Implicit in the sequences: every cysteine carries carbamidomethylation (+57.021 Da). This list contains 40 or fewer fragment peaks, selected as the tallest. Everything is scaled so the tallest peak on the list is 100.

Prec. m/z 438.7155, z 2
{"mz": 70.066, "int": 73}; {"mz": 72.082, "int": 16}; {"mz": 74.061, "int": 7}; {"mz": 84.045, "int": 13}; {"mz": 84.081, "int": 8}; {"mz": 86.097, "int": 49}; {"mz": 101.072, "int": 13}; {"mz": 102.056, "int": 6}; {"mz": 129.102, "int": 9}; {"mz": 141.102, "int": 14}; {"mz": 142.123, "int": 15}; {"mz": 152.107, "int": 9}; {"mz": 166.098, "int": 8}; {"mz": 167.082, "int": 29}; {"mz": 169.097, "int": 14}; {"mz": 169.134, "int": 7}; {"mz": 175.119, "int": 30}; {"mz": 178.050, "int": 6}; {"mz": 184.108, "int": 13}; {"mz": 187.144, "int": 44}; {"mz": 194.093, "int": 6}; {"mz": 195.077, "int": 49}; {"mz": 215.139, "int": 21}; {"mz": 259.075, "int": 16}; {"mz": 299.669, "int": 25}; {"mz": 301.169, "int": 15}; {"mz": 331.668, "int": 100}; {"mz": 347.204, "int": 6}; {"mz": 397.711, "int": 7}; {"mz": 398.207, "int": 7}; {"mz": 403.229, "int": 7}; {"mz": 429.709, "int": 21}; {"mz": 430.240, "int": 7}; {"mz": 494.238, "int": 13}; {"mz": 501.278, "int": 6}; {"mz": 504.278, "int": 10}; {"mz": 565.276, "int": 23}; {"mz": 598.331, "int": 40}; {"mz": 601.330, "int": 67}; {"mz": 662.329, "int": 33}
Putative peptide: QM(ox)PTIDR
Estimated probability: 99%
Theoretical neutral mass: 875.4171 Da; Error: -0.7 ppm; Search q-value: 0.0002; Measured neutral mass: 875.416 Da
Peaks accounted for: y1 175.119, y3 403.229, y4 504.278, y5 601.330, y5++ 301.169, b2-NH3 259.075, a1 101.072, p-H2O++ 429.709, immonium P 70.066, immonium T 74.061, immonium Q-NH3 84.045, immonium L/I 86.097

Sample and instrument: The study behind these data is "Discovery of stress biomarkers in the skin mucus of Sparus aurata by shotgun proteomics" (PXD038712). The sample was sourced from Sparus aurata. The sample: material: skin mucus; treatment: hypoxia. The peptides result from digestion with trypsin. Instrument for these spectra: Q Exactive.